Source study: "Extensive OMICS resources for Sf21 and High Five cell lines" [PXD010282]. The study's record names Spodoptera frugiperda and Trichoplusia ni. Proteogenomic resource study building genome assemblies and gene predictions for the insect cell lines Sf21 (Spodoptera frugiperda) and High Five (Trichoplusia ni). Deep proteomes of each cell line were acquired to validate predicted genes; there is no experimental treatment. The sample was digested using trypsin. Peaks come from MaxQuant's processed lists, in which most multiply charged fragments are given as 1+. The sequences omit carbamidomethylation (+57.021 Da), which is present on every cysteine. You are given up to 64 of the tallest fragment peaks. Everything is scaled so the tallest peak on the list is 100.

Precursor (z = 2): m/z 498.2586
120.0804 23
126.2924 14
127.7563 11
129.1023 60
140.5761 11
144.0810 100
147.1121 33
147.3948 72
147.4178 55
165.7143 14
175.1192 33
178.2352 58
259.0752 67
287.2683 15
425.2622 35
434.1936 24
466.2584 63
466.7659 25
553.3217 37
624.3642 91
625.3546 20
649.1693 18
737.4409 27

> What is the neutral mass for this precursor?
The neutral mass is 994.503 Da, from (m/z − 1.00728) × 2.

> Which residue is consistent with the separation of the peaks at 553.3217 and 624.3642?
gap=71.0425; residue=alanine (A); residue mass=71.0371

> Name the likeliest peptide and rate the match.
[-17.0265]-QM[+15.9949]LAQHIR
Confidence: firm, 99%

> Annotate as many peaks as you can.
175.1192 y1, 425.2622 y3, 553.3217 y4, 624.3642 y5, 737.4409 y6, 259.0752 b2, 466.2584 precursor-CH4SO^2

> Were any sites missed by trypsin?
No missed sites.

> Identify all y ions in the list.
y1, y3, y4, y5 and y6.